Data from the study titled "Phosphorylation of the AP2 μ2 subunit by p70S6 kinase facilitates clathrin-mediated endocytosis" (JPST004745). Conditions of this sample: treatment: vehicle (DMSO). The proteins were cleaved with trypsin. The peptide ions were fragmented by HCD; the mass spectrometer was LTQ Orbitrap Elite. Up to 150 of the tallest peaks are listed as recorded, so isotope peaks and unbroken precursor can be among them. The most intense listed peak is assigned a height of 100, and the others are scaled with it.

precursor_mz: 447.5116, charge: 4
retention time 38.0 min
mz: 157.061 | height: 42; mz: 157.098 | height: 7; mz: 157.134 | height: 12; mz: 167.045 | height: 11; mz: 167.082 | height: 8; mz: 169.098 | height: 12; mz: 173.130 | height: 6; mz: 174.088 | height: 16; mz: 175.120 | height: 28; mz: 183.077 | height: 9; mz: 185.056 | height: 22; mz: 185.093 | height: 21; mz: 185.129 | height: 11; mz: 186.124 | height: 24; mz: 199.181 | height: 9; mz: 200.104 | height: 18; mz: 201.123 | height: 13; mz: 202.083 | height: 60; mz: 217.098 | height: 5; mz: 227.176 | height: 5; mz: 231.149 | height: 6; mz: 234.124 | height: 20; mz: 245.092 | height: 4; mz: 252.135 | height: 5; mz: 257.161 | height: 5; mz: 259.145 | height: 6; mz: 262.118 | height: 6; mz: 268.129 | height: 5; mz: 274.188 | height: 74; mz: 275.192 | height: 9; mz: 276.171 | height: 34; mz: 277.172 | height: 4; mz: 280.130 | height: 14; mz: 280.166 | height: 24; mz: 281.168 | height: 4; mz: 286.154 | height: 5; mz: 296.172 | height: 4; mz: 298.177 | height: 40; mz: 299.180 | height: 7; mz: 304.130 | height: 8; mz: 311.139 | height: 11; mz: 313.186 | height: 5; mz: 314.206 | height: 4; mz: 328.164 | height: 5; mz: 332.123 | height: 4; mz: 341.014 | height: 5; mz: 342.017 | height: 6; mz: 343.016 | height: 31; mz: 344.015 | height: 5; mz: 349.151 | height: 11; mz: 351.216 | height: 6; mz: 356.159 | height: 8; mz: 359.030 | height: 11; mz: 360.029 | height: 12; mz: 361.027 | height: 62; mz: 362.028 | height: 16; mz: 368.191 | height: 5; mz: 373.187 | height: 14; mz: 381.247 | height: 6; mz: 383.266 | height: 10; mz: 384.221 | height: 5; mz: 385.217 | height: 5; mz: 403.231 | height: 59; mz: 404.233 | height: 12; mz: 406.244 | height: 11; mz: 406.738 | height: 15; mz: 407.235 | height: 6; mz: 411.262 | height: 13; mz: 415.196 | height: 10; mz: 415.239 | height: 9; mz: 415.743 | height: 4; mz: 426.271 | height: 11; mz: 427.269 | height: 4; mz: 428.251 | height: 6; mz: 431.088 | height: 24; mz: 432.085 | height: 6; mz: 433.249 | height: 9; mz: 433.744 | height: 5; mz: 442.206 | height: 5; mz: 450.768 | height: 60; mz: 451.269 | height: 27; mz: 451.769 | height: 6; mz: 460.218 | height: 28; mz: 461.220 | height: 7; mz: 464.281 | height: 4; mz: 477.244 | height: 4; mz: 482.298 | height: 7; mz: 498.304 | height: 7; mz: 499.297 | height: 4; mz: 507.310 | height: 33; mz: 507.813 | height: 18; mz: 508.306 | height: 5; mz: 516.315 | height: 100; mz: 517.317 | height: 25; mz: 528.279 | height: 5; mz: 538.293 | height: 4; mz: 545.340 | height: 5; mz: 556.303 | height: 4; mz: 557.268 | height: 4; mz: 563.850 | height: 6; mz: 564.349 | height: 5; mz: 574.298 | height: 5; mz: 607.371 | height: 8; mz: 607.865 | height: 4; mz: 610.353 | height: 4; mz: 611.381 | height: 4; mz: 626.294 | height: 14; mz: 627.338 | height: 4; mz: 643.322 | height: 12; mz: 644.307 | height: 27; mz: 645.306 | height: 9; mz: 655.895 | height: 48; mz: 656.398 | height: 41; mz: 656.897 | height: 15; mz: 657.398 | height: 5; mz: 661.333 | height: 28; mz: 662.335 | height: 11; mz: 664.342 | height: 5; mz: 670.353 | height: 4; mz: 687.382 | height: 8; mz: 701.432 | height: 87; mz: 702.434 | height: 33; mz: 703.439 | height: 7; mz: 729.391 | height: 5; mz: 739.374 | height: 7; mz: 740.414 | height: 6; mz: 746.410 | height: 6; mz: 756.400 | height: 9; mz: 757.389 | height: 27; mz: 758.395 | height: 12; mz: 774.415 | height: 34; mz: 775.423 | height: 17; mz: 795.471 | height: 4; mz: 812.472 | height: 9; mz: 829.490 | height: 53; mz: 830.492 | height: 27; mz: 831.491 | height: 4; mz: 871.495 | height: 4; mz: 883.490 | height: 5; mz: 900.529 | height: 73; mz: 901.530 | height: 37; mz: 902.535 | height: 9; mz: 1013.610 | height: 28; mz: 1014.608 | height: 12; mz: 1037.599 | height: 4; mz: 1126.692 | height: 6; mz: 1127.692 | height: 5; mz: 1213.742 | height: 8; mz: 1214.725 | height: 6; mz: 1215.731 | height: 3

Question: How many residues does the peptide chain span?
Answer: It has 15 residues.

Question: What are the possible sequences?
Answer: SNFKPSLLAQK[Carbamidomethyl]IEVR, probability 0.90

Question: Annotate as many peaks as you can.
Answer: 516.315 is y4 | 701.432 is y5 | 274.188 is y2 | 900.529 is y7 | 450.768 is y7++ | 202.083 is b2 | 403.231 is y3 | 829.490 is y6 | 655.895 is y11++ | 656.398 is y11++ M+1 | 298.177 is internal-PSL | 901.530 is y7 M+1 | 276.171 is internal-FK | 774.415 is b7 | 507.310 is y8++ | 702.434 is y5 M+1 | 460.218 is b4-NH3 | 1013.610 is y8 | 175.120 is y1 | 661.333 is b6 | 644.307 is b6-NH3 | 757.389 is b7-NH3 | 451.269 is y7++ M+1 | 830.492 is y6 M+1 | 517.317 is y4 M+1 | 280.166 is internal-PSL-H2O | 185.056 is b2-NH3 | 185.093 is internal-PS | 234.124 is internal-NF-CO | 200.104 is internal-AQ | 507.813 is y8++ M+1 | 775.423 is b7 M+1 | 174.088 is a2 | 656.897 is y11++ M+2 | 406.738 is y6-NH3++ | 411.262 is internal-PSLL | 201.123 is internal-SL | 758.395 is b7-NH3 M+1 | 1014.608 is y8 M+1 | 643.322 is b6-H2O | 157.134 is internal-LA-CO | 404.233 is y3 M+1 | 406.244 is y6-H2O++ | 426.271 is internal-KPSL | 662.335 is b6 M+1 | 349.151 is b3 | 185.129 is internal-LA | 199.181 is internal-LL-CO | 275.192 is y2 M+1 | 645.306 is b6-NH3 M+1 | 812.472 is y6-NH3 | 756.400 is b7-H2O | 902.535 is y7 M+2 | 167.082 is internal-PS-H2O | 607.371 is y10++ | 461.220 is b4-NH3 M+1 | 498.304 is y4-H2O | 299.180 is internal-PSL M+1 | 482.298 is internal-PSLLA | 703.439 is y5 M+2 | 157.098 is internal-PS-CO | 451.769 is y7++ M+2 | 262.118 is internal-NF | 173.130 is internal-SL-CO | 563.850 is y9++ | 428.251 is internal-K[Carbamidomethyl]IE | 351.216 is y5++ | 1126.692 is y9 | 313.186 is internal-KPS | 564.349 is y9++ M+1 | 227.176 is internal-LL | 657.398 is y11++ M+3 | 385.217 is y3-H2O | 574.298 is b5 | 257.161 is y2-NH3 | 1127.692 is y9 M+1 | 277.172 is internal-FK M+1 | 281.168 is internal-PSL-H2O M+1 | 332.123 is b3-NH3 | 610.353 is internal-PSLLAQ | 477.244 is b4 | 831.491 is y6 M+2 | 557.268 is b5-NH3 | 427.269 is internal-QK[Carbamidomethyl]I | 314.206 is internal-SLL